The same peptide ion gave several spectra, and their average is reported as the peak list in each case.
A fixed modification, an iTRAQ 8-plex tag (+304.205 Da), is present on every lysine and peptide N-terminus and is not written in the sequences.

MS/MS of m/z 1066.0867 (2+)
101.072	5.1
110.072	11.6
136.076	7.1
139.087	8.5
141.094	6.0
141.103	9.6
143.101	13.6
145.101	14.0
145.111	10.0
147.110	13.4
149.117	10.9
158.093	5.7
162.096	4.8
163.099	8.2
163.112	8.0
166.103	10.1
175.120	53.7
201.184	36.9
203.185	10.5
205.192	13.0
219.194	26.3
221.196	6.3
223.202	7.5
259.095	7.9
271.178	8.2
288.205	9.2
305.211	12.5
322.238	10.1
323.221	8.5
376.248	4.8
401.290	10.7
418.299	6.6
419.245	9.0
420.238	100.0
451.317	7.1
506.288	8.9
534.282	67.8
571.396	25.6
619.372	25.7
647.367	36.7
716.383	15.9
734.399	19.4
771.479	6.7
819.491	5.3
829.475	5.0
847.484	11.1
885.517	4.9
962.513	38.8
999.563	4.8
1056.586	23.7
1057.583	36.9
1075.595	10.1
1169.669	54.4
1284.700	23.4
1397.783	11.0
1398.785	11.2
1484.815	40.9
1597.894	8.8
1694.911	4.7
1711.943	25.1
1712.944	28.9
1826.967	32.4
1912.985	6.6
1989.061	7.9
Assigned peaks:
- y1 +R, 175.12
- y2 +L, 288.21
- y3 +I, 401.29
- y5 +AV, 571.40
- y7 +AE, 771.48
- y8 +N, 885.52
- y9 +N, 999.56
- y10 +G, 1056.59
- y11 +L, 1169.67
- y12 +D, 1284.70
- y13 +L, 1397.78
- y14 +S, 1484.82
- y15 +I, 1597.89
- y16 +N, 1711.94
- b1 +D, 420.24
- b2 +N, 534.28
- b3 +I, 647.37
- b4 +S, 734.40
- b5 +L, 847.48
- b6 +D, 962.51
- b7 +L, 1075.60
- y1-NH3, 158.09
- y2-NH3, 271.18
- y16-NH3, 1694.91
- b4-H2O, 716.38
- b5-H2O, 829.48
- b15-NH3, 1826.97
- a2, 506.29
- a3, 619.37
- a5, 819.49
- parent-NH3^2+, 1057.58
- tag ion, 305.21
- y13 iso1, 1398.79
- y16 iso1, 1712.94
Call: DNISLDLGNNAEAVILR (99%)
Modifications: only the fixed ones; Molecular formula: C84[13C]7H155N26[15N]O31; Theoretical neutral mass: 2130.1588 Da; Matched intensity: 72%; Bonds covered: 14 of 16; Source protein: Transcription termination/antitermination protein NusA (nusA, P0AFF6); Residues: 148-164; Stretches of unproven order: A11-E12, A13-V14

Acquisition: The sample originates from Escherichia coli. Fragmentation by HCD.